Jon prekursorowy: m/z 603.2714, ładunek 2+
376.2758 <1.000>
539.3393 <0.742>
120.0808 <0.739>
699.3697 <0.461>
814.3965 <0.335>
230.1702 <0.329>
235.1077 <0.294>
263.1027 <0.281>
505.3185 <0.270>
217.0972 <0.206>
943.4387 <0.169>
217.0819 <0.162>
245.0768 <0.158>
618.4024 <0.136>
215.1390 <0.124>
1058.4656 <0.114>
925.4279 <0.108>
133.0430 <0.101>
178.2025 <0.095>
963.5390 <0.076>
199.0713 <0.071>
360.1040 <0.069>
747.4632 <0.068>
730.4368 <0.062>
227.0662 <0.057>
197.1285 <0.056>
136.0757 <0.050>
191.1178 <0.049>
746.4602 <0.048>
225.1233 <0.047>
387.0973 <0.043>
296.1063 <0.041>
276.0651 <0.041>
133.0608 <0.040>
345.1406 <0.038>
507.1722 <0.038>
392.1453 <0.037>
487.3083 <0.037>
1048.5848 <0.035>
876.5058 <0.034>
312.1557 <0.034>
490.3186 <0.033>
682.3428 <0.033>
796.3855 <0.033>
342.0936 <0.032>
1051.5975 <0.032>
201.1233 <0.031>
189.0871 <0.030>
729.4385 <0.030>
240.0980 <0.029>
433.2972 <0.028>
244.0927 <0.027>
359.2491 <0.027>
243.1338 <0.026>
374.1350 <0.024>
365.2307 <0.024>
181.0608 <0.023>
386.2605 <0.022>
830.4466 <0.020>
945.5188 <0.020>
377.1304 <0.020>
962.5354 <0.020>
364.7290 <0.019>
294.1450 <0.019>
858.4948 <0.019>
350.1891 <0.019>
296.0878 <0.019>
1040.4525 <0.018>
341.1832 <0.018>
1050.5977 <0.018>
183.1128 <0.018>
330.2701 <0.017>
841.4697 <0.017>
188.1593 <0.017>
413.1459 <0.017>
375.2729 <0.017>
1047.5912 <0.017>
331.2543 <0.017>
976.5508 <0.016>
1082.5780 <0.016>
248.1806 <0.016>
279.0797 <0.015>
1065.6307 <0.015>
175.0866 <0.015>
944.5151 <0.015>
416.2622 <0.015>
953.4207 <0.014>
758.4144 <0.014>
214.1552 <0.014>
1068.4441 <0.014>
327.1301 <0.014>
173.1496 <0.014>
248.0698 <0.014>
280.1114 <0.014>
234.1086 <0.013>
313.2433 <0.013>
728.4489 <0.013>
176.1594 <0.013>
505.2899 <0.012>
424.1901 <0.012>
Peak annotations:
376.2758	y1
539.3393	y2
699.3697	y3
814.3965	y4
943.4387	y5
1058.4656	y6
263.1027	b2
392.1453	b3
507.1722	b4
359.2491	y1-NH3
682.3428	y3-NH3
796.3855	y4-H2O
925.4279	y5-H2O
1040.4525	y6-H2O
374.1350	b3-H2O
235.1077	a2
217.0819	internal DE-CO
227.0662	internal DE-H2O
245.0768	internal DE
248.0698	internal DC[Carbamidomethyl]-CO
276.0651	internal DC[Carbamidomethyl]
342.0936	internal DED-H2O
360.1040	internal DED
120.0808	imm(F)
133.0430	imm(C(cam))
136.0757	imm(Y)
230.1702	whole tag
Assignment: FDEDC[Carbamidomethyl]YK[TMT6plex]
Conf.: 99%
Mods: carbamidomethylation on C5 and a TMT 6/10/11-plex tag on K7
Chemical formula: C50[13C]4H77N10[15N]O18S
Theoretical neutral mass: 1204.5273 Da
Mass error: +0.8 ppm
Share of listed intensity explained: 68%
Cleavages seen: 6 of 6
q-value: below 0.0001
Residues whose order the peaks leave open: none

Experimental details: This one is from Mus musculus. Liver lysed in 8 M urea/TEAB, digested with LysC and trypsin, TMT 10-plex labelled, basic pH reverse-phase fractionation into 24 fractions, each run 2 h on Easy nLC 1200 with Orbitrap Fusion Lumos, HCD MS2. Sample conditions: run type: fraction series; material: liver; genotype: Hlcs floxed; time: 24 h fasted; tmt mix: eGFP-injected control and iCre-injected Hlcs liver knockout; fraction: 14. The proteins underwent trypsin digestion. Peptides were fragmented with HCD and the spectra were recorded on Orbitrap Fusion Lumos.